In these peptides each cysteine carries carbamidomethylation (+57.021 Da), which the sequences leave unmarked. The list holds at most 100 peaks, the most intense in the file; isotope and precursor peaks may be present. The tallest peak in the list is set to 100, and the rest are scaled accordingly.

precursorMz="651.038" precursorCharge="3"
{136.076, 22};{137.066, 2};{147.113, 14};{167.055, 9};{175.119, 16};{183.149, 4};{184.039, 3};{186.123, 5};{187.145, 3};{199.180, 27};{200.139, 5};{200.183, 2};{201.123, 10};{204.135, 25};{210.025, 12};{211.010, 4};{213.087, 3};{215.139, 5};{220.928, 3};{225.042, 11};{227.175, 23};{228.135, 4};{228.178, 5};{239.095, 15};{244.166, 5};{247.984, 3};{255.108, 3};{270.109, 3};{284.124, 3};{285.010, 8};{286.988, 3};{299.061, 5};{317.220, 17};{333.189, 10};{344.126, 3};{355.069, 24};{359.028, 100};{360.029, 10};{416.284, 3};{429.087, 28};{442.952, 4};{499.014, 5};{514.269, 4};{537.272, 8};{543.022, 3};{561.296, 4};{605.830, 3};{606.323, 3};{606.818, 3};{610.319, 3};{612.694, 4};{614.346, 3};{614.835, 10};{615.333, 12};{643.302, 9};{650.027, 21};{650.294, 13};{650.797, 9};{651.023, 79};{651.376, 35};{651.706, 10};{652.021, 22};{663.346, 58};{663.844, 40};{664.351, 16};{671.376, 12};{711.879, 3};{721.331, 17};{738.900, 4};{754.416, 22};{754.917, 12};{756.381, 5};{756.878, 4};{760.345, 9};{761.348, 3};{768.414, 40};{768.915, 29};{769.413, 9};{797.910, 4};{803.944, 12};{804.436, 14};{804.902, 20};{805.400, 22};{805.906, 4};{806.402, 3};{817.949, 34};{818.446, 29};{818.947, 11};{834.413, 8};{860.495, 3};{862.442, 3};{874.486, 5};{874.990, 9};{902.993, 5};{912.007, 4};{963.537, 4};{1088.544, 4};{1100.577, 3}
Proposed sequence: DRIEEIRLEGNPIVLGK
Conf.: 99%
PTMs: none | Elemental formula: C85H147N25O27 | Share of listed intensity explained: 31% | Backbone bonds with an ion: 11 of 16 | Stretches of unproven order: R2-E4, R7-G10
Peak identities:
- 147.113: y1
- 186.123: y2-H2O
- 204.135: y2
- 255.108: b2-NH3
- 317.220: y3
- 416.284: y4
- 514.269: b4
- 606.323: b10^2
- 612.694: y16^3
- 643.302: b5
- 663.346: b11^2
- 663.844: b11^2+i
- 664.351: b11^2+2i
- 711.879: b12^2
- 756.381: b6
- 768.414: b13^2
- 768.915: b13^2+i
- 769.413: b13^2+2i
- 817.949: b14^2
- 818.446: b14^2+i
- 818.947: b14^2+2i
- 874.486: b15^2
- 874.990: b15^2+i
- 902.993: b16^2

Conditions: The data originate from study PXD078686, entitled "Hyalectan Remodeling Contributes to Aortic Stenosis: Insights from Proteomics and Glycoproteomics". The biological source of the sample is Homo sapiens. The sample: material: aortic valve leaflet; extract: 4 M guanidine hydrochloride extract (core matrisome), deglycosylated. Proteins were subjected to digestion with trypsin. The instrument in this experiment was Q Exactive HF; ions were fragmented by HCD.